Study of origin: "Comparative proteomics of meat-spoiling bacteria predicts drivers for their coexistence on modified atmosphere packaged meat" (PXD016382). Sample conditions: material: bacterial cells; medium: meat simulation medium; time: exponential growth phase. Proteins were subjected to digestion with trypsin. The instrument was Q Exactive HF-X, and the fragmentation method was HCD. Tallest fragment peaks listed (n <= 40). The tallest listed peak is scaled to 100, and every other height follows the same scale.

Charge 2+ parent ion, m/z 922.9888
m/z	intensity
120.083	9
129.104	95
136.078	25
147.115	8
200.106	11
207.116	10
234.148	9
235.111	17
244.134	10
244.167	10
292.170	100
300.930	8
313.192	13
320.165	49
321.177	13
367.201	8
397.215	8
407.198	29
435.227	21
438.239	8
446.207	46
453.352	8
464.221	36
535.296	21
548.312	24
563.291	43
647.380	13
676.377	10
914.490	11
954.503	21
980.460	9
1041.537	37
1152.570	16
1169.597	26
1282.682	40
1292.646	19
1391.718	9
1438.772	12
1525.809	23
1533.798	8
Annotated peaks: 147.115 y1 | 234.148 y2 | 435.227 y4 | 548.312 y5 | 647.380 y6 | 954.503 y9 | 1041.537 y10 | 1169.597 y11 | 1282.682 y12 | 1438.772 y14 | 1525.809 y15 | 320.165 b2 | 407.198 b3 | 464.221 b4 | 563.291 b5 | 676.377 b6 | 1152.570 y11-NH3 | 446.207 b4-H2O | 129.104 a1 | 292.170 a2 | 535.296 a5 | 244.134 int(SGV) | 136.078 immonium Y
Proposed peptides: {"(+57.02)-VYSGVLQSGSYVLNSSK": "moderate"}